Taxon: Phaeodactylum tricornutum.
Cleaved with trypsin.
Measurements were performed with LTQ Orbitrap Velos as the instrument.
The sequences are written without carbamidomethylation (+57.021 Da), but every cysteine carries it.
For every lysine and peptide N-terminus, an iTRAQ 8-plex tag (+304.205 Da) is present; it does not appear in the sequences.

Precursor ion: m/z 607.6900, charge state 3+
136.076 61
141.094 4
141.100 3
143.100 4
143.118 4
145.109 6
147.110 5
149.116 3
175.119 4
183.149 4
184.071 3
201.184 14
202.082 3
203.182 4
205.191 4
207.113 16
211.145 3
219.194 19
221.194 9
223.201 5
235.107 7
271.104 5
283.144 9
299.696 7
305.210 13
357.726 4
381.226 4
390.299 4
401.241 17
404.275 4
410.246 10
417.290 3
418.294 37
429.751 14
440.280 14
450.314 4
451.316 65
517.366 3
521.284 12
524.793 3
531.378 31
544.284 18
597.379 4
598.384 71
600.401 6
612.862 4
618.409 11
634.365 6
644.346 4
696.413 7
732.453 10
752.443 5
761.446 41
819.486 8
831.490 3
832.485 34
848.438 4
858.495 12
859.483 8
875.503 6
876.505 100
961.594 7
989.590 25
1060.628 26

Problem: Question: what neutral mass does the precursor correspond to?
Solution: 1820.048 Da, which is the difference m/z − 1.00728 multiplied by 3.

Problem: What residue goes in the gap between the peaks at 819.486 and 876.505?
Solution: A difference of 57.019 is observed; it matches glycine (G), residue mass 57.021.

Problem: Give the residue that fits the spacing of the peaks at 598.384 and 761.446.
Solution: Between the peaks lies a gap of 163.062, matching tyrosine (Y), for which the residue mass is 163.063.

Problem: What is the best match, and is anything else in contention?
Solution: LISNSGIAYFK
Conf.: strong
Close rivals: none found

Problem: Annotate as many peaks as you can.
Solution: 451.316 [y1 +K] | 598.384 [y2 +F] | 299.696 [y2²⁺] | 761.446 [y3 +Y] | 381.226 [y3²⁺] | 832.485 [y4 +A] | 418.294 [b1 +L] | 531.378 [b2 +I] | 618.409 [b3 +S] | 732.453 [b4 +N] | 819.486 [b5 +S] | 876.505 [b6 +G] | 989.590 [b7 +I] | 1060.628 [b8 +A] | 600.401 [b3-H2O] | 858.495 [b6-H2O] | 859.483 [b6-NH3] | 390.299 [a1] | 961.594 [a7] | 184.071 [internal-SN-H2O] | 202.082 [internal-SN] | 207.113 [internal-AY-CO] | 235.107 [internal-AY] | 136.076 [imm. Y] | 305.210 [whole tag]